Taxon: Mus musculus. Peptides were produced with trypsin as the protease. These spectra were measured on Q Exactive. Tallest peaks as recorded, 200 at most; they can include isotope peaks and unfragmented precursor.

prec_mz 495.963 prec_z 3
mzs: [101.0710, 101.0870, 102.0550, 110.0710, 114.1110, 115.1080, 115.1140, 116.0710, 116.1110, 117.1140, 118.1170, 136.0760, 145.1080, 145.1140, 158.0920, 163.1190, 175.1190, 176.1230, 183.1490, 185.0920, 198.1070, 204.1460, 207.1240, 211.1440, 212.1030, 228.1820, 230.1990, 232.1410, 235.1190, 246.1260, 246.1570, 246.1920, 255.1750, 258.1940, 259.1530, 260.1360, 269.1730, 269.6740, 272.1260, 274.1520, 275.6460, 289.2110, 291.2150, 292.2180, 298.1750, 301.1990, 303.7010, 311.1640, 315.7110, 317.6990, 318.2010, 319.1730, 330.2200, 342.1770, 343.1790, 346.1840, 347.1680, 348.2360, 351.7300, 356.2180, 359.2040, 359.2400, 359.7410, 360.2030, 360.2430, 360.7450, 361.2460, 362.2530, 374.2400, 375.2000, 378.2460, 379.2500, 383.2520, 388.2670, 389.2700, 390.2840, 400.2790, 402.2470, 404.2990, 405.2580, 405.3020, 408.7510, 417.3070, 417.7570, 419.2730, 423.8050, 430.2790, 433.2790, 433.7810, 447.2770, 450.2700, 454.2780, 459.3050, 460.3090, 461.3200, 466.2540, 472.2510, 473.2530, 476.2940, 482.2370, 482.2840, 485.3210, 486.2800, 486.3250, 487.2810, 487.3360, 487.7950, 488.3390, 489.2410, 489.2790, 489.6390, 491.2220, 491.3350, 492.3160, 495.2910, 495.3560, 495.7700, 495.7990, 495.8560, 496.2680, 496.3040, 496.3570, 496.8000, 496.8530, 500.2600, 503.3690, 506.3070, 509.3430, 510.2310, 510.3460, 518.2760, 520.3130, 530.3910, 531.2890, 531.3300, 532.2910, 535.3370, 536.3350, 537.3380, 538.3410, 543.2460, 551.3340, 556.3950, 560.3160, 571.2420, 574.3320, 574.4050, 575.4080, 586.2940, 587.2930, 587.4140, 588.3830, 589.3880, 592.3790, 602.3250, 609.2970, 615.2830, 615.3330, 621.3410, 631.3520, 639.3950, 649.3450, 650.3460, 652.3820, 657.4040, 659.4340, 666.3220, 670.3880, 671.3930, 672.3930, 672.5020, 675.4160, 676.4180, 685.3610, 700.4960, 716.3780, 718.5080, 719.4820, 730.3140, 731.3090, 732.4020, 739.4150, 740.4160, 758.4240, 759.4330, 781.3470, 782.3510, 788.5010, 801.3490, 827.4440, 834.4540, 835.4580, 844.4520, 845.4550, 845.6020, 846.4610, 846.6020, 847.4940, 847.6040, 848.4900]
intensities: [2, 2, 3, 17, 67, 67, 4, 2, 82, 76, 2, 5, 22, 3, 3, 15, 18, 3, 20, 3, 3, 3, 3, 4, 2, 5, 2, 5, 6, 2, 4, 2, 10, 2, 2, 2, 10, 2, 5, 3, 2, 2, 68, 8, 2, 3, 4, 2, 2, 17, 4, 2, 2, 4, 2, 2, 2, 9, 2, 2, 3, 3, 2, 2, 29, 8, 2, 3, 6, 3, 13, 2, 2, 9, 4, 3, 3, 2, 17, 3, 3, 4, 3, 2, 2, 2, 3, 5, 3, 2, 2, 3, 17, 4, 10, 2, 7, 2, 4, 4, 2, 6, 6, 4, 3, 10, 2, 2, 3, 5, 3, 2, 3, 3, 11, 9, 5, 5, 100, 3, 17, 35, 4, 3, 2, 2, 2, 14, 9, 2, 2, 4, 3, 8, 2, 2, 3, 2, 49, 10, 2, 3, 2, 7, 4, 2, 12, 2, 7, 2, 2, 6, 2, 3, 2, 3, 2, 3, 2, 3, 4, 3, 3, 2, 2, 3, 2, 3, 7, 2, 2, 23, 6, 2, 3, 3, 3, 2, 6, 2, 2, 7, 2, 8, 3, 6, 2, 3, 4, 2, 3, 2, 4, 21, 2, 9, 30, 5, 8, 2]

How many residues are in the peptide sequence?
Its length is 10 residues.

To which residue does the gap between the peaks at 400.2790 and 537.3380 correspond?
It works out to 137.0590, which fits histidine (H) (residue mass 137.0589).

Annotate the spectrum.
imm. H at 110.07, reporter at 114.11, reporter at 115.11, reporter at 115.11, reporter at 116.11, reporter at 117.11, reporter iso1 at 118.12, intact tag at 145.11, b3++ at 269.17, b3++ iso1 at 269.67, y1 at 291.22, y1 iso1 at 292.22, internal-PIS at 298.18, b4++ at 317.70, b4++ iso1 at 318.20, b5++ at 374.24, b2-NH3 at 383.25, b2 at 400.28, y2 at 404.30, y2 iso1 at 405.30, b6-H2O++ at 408.75, b6++ at 417.76, y3-CH4SO at 487.34, y3-CH4SO iso1 at 488.34, a3 at 509.34, a3 iso1 at 510.35, b3-NH3 at 520.31, b3 at 537.34, b3 iso1 at 538.34, y3 at 551.33, y4-CH4SO at 588.38, y4-CH4SO iso1 at 589.39, y4 at 652.38, y5-CH4SO at 675.42, y5-CH4SO iso1 at 676.42, y5 at 739.42, y5 iso1 at 740.42, y6-CH4SO at 788.50

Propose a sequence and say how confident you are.
(itraq4)-RVHPISTM(ox)IK(itraq4) (very high)